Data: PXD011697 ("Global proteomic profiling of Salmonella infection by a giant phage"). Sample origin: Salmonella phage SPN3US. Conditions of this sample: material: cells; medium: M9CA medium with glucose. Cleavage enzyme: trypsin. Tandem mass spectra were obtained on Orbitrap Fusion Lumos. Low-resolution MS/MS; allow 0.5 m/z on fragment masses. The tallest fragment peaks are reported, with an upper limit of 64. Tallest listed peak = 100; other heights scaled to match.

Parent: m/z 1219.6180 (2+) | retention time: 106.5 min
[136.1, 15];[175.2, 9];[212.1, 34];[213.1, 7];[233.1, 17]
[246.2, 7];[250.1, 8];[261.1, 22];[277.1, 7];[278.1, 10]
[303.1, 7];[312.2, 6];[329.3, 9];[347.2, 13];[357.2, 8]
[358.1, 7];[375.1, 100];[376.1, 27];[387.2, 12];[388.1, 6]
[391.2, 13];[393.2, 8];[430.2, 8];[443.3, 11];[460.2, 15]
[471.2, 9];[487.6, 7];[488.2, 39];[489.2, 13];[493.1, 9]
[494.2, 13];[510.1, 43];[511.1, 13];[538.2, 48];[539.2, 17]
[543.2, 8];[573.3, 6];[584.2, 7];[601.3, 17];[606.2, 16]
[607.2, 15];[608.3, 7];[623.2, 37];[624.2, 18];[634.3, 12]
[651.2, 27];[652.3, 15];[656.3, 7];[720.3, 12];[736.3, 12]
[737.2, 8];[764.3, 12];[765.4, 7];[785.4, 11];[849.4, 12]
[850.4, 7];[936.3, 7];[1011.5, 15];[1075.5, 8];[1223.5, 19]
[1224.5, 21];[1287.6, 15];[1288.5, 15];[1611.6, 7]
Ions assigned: b3 375.1 | b4 538.2 | a4 510.1 | a5 623.2 | b5 651.2 | b2 261.1 | a2 233.1 | b4 iso1 539.2 | b5 iso1 652.3 | y5 607.2 | y11 iso1 1288.5 | y11 1287.6 | y4 494.2 | a3 347.2 | a6 736.3 | y6 720.3 | y7 849.4 | b6 764.3 | b5-NH3 634.3 | y1 175.2 | b3-H2O 357.2 | y3 393.2 | y9 1075.5 | y7 iso1 850.4 | b8 936.3 | b6 iso1 765.4 | y5 iso1 608.3 | y2 246.2
Top candidate: YPNYILGDTNPDLIELLTM(+15.99)AR [almost certain, 99%]
Modified residues: oxidation on M19 | Calculated mass: 2437.2199 Da | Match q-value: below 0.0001 | Protein: site-specific DNA-methyltransferase (adenine-specific) (SPN3US_0105, G5DEJ8) | Position in protein: 37-57